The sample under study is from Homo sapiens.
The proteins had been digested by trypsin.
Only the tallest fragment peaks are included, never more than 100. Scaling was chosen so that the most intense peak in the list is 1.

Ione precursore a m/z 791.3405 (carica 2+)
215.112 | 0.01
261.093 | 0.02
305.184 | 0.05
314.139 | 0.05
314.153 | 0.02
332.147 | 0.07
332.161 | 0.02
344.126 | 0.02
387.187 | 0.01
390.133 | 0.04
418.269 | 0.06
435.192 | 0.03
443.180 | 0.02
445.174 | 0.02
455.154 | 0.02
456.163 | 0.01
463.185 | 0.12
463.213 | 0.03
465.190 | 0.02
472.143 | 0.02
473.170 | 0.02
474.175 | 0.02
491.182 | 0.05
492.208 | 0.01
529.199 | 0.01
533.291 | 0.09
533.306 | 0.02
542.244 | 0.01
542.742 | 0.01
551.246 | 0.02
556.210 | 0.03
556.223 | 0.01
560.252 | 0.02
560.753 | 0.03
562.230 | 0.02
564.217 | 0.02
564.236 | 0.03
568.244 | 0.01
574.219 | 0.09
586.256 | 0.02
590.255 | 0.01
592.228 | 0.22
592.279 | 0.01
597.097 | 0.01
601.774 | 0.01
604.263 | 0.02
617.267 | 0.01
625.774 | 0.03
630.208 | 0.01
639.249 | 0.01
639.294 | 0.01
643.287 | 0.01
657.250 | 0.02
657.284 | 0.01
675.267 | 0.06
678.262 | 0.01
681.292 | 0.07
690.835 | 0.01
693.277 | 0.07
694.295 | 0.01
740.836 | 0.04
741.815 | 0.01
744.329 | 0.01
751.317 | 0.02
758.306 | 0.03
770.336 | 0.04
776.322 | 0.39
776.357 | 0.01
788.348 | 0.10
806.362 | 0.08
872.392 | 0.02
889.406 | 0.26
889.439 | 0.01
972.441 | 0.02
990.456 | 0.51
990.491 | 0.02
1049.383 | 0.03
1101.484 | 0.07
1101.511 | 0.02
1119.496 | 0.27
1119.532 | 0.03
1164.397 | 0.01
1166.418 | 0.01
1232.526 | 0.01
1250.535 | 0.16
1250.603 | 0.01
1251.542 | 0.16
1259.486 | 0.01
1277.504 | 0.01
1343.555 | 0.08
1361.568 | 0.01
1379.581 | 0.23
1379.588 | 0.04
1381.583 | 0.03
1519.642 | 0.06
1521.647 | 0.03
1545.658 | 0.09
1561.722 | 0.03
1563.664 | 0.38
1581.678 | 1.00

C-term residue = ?
Lysine [K].

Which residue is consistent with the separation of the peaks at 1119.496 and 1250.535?
The match is methionine (M): gap 131.039, residue mass 131.040.

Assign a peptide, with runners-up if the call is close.
TTEMETIY(ph)DLGTK
Reliability: near certain

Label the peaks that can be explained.
y3 305.184
b3-18 314.139
b3 332.147
internal DLGT 387.187
internal EME 390.133
y4 418.269
a4 435.192
b4-18 445.174
b4 463.185
internal TEME 491.182
y5 533.291
y9-18^2 551.246
y9^2 560.252
a5 564.236
b5-18 574.219
b5 592.228
y10-17^2 617.267
y10^2 625.774
b6-18 675.267
y11-18^2 681.292
b6 693.277
y6-18 758.306
y6 776.322
b7-18 788.348
b7 806.362
y7-17 872.392
y7 889.406
y8-18 972.441
y8 990.456
b8 1049.383
y9-18 1101.484
y9 1119.496
y10-18 1232.526
y10 1250.535
y10 13C 1251.542
b10-18 1259.486
b10 1277.504
y11-18 1361.568
y11 1379.581
p 1581.678